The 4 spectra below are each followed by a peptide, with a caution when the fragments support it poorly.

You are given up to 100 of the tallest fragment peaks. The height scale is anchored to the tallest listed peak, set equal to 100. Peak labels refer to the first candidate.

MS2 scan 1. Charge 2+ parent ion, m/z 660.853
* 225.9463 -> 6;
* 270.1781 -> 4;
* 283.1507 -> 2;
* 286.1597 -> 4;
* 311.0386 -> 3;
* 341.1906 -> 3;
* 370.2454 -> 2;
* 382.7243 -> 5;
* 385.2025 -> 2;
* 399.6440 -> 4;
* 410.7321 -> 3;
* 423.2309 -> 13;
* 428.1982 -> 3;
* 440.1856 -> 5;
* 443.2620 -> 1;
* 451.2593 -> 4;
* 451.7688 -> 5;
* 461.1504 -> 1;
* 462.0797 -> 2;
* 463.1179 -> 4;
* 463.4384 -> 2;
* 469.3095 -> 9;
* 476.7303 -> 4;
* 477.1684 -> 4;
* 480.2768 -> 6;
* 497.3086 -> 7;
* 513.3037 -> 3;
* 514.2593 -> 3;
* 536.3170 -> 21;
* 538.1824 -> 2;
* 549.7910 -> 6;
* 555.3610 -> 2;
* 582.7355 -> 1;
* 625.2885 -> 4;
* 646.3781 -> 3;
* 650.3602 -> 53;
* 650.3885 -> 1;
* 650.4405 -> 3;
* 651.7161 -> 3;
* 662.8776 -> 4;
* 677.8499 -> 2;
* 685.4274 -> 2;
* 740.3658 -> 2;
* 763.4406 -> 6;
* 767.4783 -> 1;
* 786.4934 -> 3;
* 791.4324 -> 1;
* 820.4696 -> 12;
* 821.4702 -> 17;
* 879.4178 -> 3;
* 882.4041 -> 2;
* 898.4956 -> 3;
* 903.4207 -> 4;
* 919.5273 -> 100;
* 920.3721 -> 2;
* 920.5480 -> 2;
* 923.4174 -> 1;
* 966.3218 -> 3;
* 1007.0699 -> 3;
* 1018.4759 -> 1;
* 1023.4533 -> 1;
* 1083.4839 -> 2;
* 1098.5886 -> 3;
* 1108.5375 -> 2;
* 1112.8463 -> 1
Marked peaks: y3 (423.2309) | y7-H2O++ (451.7688) | b4 (514.2593) | y4 (536.3170) | b7 (898.4956) | y7 (920.5480)
Match: VDWLDRLTFR
Probability: 0.90
Competing matches: none close
Mods: none
Chemical formula: C61H93N17O16
Observed mass: 1319.691 Da

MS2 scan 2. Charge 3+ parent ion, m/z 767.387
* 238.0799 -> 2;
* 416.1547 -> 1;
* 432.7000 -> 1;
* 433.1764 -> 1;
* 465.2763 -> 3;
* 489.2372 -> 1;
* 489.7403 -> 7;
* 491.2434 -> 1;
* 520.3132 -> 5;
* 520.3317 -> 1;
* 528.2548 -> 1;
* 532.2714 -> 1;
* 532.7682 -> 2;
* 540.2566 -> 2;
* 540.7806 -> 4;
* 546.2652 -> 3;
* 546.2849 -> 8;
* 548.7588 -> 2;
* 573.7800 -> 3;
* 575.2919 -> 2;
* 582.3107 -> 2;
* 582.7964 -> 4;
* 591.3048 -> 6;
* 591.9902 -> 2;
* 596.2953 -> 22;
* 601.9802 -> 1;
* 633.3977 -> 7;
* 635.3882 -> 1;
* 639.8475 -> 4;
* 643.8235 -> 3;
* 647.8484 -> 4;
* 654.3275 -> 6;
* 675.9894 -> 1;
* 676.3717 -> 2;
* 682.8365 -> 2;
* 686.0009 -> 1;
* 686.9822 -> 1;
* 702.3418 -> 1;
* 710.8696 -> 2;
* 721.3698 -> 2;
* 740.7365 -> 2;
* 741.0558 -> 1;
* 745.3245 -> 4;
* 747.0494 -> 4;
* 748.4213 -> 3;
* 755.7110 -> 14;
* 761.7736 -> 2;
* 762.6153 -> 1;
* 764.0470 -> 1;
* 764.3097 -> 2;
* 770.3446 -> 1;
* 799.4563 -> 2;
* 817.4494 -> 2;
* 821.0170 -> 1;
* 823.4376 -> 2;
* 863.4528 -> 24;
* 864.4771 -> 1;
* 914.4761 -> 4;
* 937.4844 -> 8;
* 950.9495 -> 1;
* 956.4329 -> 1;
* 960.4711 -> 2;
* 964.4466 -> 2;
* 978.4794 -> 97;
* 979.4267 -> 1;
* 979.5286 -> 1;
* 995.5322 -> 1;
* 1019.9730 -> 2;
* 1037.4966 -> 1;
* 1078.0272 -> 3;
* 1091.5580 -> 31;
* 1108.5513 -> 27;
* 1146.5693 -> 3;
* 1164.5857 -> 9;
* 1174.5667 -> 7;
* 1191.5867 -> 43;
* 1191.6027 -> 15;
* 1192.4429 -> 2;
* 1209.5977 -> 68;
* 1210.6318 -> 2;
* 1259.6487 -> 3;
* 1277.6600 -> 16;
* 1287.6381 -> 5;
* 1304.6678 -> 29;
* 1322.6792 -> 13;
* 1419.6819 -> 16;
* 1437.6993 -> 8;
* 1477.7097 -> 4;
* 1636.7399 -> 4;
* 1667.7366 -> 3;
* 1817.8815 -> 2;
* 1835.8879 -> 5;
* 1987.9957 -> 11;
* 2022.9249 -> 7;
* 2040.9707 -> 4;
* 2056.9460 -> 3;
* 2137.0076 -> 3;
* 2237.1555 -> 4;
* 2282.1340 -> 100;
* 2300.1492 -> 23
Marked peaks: b4 (465.2763) | b9-NH3++ (489.2372) | b9-NH3++ iso1 (489.7403) | y4 (520.3132) | b10-NH3++ (546.2652) | b11-H2O++ (596.2953) | y5 (633.3977) | b6 (676.3717) | y6 (748.4213) | b7 (823.4376) | b8 (937.4844) | y8-NH3 (960.4711) | b10 (1108.5513) | b11-H2O (1191.5867) | y10 (1191.6027) | b11 (1209.5977) | y11-H2O (1287.6381) | b12-H2O (1304.6678) | b12 (1322.6792) | b13-H2O (1419.6819) | b13 (1437.6993) | y16-NH3 (1817.8815) | b18-NH3 (2022.9249)
Match: IITHPNFNGNTLDNDIM[Oxidation]LIK as its M+1 isotope
Probability: 0.90
Competing matches: none close
Mods: oxidation on M17
Chemical formula: C101H163N27O32S
Observed mass: 2299.139 Da (M+1 peak)

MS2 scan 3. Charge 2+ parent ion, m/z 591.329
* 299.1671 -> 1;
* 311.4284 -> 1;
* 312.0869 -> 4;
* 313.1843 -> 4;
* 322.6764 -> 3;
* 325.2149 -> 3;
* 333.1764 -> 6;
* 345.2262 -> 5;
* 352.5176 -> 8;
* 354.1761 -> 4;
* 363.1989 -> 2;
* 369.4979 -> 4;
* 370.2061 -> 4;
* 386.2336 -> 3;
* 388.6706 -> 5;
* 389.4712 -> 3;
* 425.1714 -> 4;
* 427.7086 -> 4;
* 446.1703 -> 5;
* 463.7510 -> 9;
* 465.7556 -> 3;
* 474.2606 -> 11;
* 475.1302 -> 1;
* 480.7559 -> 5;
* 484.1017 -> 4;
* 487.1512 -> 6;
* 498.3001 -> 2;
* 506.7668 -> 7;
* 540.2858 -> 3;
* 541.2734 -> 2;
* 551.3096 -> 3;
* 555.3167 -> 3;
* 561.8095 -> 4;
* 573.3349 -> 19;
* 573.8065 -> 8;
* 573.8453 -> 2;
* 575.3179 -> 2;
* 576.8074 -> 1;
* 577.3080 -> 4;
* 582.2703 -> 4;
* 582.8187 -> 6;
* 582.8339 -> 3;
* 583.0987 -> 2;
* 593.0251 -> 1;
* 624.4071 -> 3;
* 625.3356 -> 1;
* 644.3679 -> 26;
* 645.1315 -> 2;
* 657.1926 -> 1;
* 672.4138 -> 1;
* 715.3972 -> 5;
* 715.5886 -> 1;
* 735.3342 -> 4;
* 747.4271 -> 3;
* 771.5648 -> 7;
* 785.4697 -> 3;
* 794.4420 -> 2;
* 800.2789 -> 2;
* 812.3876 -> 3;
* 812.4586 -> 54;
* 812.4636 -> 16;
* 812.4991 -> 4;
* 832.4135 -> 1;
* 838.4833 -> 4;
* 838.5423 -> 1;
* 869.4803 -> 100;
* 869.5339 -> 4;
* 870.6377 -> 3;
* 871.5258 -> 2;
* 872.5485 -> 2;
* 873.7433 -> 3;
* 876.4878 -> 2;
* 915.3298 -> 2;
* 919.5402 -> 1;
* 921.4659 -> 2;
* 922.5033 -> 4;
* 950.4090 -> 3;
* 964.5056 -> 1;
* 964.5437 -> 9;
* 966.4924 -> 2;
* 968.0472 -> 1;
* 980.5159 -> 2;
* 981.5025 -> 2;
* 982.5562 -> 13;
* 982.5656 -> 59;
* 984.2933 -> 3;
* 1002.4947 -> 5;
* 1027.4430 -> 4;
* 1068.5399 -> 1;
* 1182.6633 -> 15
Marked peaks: b3 (313.1843) | y3 (333.1764) | b5 (573.3349) | precursor-NH3++ (582.8187) | b8 (964.5056)
Match: SPKLFLYDAK
Probability: 0.85
Competing matches: none close
Mods: none
Chemical formula: C57H88N12O15
Observed mass: 1180.643 Da

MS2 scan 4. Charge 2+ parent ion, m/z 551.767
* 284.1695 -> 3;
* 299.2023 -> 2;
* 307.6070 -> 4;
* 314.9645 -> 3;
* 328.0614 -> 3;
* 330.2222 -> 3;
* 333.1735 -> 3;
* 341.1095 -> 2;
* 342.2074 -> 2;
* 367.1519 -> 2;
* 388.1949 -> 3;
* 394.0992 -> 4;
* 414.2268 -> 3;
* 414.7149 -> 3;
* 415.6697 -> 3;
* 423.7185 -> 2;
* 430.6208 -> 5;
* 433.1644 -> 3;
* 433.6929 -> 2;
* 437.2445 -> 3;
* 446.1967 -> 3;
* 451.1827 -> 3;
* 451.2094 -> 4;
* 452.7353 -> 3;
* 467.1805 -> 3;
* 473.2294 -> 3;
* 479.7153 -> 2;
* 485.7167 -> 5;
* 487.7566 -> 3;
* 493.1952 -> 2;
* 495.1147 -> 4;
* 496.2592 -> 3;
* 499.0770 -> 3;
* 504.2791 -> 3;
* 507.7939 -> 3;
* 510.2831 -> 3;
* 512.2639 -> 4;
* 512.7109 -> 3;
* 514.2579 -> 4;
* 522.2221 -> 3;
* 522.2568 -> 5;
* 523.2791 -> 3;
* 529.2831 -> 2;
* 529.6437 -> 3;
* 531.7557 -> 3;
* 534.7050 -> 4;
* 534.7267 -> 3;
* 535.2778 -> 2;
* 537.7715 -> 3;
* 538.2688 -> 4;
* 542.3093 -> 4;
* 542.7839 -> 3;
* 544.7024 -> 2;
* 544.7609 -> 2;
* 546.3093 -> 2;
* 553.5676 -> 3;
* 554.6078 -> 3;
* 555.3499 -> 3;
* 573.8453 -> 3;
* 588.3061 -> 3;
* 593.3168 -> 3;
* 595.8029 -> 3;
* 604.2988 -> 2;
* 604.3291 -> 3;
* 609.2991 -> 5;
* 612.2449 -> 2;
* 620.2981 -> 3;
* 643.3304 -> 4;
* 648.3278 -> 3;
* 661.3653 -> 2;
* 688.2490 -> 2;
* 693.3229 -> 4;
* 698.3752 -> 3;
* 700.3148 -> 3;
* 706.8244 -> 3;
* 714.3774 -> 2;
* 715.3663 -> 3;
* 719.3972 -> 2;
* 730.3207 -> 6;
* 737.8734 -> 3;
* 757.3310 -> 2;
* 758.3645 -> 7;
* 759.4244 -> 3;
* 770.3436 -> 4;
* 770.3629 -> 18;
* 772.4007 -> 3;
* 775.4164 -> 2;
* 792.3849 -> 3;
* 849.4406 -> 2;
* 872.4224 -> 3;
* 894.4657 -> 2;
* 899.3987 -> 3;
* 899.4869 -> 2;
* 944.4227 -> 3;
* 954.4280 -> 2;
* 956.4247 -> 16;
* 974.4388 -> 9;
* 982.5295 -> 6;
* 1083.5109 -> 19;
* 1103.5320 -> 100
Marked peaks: nothing assigned
Match: unidentified
Observed mass: 1101.519 Da

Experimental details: Taxonomy: Homo sapiens. Proteins were proteolysed with trypsin. MS instrument: timsTOF Pro | fragmentation: CID.